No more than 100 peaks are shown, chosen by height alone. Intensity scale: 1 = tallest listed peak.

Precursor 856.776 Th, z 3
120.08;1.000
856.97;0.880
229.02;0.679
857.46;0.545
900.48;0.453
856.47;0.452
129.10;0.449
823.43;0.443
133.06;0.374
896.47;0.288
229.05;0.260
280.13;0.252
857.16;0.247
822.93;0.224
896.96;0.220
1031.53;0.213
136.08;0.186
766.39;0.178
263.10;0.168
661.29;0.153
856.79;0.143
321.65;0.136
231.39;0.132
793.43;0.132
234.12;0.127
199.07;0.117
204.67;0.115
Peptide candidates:
#1 KQKVEGTEPTTAFNLFVGNLNFN [90%]
Modifications: none
Elemental formula: C116H178N30O36
Share of listed intensity explained: 44%
Bond coverage: 7 of 22
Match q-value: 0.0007
Taxon: Homo sapiens
Order not fixed by the main ion series: K1-E8, P9-N14, V17-N19, L20-N21
Peaks accounted for:
m/z 133.06: y1+
m/z 280.13: y2+
m/z 900.48: b8+
m/z 766.39: b14++
m/z 822.93: b15++
m/z 896.47: b16++
m/z 1031.53: b19++
m/z 263.10: y2-NH3+
m/z 661.29: y6-NH3+
m/z 120.08: b2-H2O++
m/z 823.43: b15++ iso1

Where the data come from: Organism: Homo sapiens. Sample details: material: frontal cortex; clinical group: Alzheimer's disease. Protease used: Lys-N. Fragmentation: HCD; instrument: Orbitrap Eclipse.